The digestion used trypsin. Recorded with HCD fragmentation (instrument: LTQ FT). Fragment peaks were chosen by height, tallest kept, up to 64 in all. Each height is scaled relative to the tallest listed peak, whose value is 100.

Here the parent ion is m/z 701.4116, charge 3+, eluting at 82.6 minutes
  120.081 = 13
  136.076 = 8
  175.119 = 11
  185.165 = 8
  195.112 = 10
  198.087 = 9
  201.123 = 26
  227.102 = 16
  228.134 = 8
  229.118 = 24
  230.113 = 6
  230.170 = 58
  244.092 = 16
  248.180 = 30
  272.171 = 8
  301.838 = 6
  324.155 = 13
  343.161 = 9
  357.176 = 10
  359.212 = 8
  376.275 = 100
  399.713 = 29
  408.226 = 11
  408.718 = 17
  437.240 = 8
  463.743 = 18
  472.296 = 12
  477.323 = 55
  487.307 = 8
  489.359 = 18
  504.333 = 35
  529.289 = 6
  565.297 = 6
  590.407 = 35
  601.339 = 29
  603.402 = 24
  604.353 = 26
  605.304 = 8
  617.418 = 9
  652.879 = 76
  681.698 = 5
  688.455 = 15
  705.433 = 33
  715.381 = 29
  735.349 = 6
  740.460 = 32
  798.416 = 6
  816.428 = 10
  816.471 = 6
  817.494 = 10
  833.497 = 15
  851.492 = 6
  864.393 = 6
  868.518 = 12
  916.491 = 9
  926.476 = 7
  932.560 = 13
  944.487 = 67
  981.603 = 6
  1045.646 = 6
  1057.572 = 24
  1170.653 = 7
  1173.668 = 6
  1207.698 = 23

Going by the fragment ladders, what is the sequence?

From precursor m/z 701.4116 and charge 3+, the neutral mass comes to 2101.213 Da.

y series, reading in from the C-terminus, initial value water plus a proton (19.018):
y1 376.275: +357.257 = K(+229.16)
y2 477.323: +101.048 = T
y3 590.407: +113.084 = L/I
y4 705.433: +115.026 = D
y5 833.497: +128.064 = Q
y6 932.560: +99.063 = V
y7 1045.646: +113.086 = L/I
Step from the final y ion to the whole peptide (MH+): 1056.57 = residues not identified by this step

Reading the b ions from the N-terminus, with a proton (1.007) as the start:
b1 359.212: +358.205 = E with the terminal +229.16
b2 472.296: +113.084 = L/I
b3 601.339: +129.043 = E
b4 715.381: +114.042 = N
b5 816.428: +101.047 = T
b6 944.487: +128.059 = Q
b7 1057.572: +113.085 = L/I
b8 1170.653: +113.081 = L/I

The matched peptide is [+229.1629]-ELENTQIIVQDLTK[+229.1629], calculated mass 2101.204 Da. The steps do not tell L from I, so the letters chosen there are not shown by the ladders.

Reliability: 99%
Annotated peaks:
cleaved tag	230.170
VQD internal	343.161
LEN internal	357.176
b1	359.212
y1	376.275
b2	472.296
y2	477.323
y3	590.407
b3	601.339
y4	705.433
b4	715.381
b5-H2O	798.416
b5	816.428
y5-NH3	816.471
y5	833.497
a6	916.491
b6-H2O	926.476
y6	932.560
b6	944.487
y7	1045.646
b7	1057.572
b8	1170.653